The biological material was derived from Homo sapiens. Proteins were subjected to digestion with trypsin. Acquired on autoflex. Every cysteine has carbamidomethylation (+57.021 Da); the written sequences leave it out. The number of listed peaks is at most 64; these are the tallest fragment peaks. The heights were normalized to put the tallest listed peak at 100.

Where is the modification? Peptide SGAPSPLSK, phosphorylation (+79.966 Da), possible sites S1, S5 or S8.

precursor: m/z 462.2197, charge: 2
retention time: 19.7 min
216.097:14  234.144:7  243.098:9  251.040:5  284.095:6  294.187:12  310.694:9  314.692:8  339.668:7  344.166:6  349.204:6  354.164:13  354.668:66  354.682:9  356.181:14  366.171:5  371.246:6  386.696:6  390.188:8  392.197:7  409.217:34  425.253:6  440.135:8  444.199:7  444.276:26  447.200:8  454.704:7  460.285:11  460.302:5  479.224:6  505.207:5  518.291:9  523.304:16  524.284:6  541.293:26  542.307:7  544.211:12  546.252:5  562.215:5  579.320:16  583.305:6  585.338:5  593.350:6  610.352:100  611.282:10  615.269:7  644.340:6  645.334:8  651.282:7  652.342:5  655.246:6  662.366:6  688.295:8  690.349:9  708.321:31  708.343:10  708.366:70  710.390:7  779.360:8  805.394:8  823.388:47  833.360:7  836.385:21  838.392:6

Agreement with y2 at 234.144 and y4 at 444.276 is found for S5 but not for S8. With the modification on S5 there is a fit to b3 at 216.097, y6(2+) at 354.668 and y8 at 836.385; with it on S1 there is not. The modification resides on S5; written in full, SGAPS(ph)PLSK.

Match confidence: very strong, 99%
Marked peaks: 216.097 is b3 | 234.144 is y2 | 354.668 is y6(2+) | 390.188 is y7(2+) | 444.276 is y4 | 479.224 is b6-H3PO4 | 610.352 is y6-H3PO4 | 611.282 is y5 | 708.343 is y6 | 779.360 is y7 | 836.385 is y8
Another precursor seems to contribute: TDEGIAYR (2+, m/z 462.72): 409.217 is y3 | 579.320 is y5 | 708.366 is y6 | 823.388 is y7